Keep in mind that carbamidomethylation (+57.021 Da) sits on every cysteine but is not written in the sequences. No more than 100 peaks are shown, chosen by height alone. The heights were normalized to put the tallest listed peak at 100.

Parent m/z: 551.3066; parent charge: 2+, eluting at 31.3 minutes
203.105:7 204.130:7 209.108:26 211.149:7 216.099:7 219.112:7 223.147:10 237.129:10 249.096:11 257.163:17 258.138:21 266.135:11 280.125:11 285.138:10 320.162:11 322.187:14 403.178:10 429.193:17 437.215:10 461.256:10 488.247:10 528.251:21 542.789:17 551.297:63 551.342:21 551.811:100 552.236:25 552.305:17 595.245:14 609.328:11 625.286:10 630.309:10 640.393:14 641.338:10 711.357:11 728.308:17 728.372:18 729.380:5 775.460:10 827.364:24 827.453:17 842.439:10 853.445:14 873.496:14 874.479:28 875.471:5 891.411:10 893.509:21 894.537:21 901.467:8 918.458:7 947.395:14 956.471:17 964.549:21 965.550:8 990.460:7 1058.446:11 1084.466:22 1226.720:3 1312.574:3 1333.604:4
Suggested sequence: HAGYVISVQK
Assignment confidence: 0.99
Alternative assignments: nothing close
Mass error: +0.7 ppm; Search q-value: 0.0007
Fragment annotation: 893.509 y_8 | 964.549 y_9 | 429.193 b_4 | 528.251 b_5 | 641.338 b_6 | 728.372 b_7 | 827.453 b_8 | 257.163 y_2-H2O | 542.789 precursor-NH3++ | 320.162 int GYV | 729.380 b_7 iso1 | 965.550 y_9 iso1

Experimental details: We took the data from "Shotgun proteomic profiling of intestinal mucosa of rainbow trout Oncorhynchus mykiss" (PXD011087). The origin of the sample is Oncorhynchus mykiss. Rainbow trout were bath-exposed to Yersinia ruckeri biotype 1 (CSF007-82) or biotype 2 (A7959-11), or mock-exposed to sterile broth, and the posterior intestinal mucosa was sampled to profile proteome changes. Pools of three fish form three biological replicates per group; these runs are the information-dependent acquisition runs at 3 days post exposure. The proteins underwent trypsin digestion. Instrument = TripleTOF 5600.